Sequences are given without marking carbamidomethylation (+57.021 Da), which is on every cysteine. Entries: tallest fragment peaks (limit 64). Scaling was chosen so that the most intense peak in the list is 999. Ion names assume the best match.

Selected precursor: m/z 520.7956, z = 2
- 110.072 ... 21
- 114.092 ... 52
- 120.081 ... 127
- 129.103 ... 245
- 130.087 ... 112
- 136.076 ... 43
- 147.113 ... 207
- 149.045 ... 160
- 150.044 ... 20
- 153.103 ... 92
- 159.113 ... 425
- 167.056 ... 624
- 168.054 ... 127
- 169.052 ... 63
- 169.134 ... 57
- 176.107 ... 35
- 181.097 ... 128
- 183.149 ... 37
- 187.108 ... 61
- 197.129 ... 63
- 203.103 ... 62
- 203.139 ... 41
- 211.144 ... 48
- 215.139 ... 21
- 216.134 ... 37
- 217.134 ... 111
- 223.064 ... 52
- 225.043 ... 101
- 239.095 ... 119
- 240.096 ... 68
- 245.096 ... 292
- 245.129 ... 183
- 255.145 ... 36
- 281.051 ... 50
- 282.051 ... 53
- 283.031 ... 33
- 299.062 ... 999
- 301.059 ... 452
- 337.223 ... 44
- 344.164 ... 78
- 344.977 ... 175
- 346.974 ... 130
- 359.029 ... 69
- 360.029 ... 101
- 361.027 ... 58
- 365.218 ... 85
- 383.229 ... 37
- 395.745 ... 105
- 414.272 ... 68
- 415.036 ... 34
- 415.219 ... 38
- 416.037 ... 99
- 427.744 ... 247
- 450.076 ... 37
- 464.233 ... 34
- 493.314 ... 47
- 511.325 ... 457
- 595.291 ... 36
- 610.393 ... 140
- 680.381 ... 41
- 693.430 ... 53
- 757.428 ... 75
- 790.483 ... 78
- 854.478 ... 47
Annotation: 147.11 (y1 +K), 414.27 (y4 +PGI), 511.33 (y5 +P), 610.39 (y6 +V), 757.43 (y7 +M[Oxidation]), 854.48 (y8 +P), 427.74 (y8²⁺), 187.11 (b2 +SV), 129.10 (y1-H2O), 130.09 (y1-NH3), 693.43 (y7-CH4SO), 790.48 (y8-CH4SO), 395.75 (y8-CH4SO²⁺), 159.11 (a2), 344.16 (int VPM[Oxidation]), 365.22 (int PPGI), 595.29 (int PM[Oxidation]VPPG)
Sequence: SVPM[Oxidation]VPPGIK
Confidence in the match: 0.99
Modifications: oxidation on M4; Calculated mass: 1039.5736 Da; Matched intensity: 32%; Bond coverage: 6 of 9; Order taken from the database: S1-V2, P7-I9

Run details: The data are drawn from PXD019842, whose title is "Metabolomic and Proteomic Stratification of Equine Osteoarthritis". The material is from Equus caballus. Recorded for this sample: material: synovial fluid; extract: ProteoMiner depleted. Protease: trypsin. Instrument for these spectra: Q Exactive.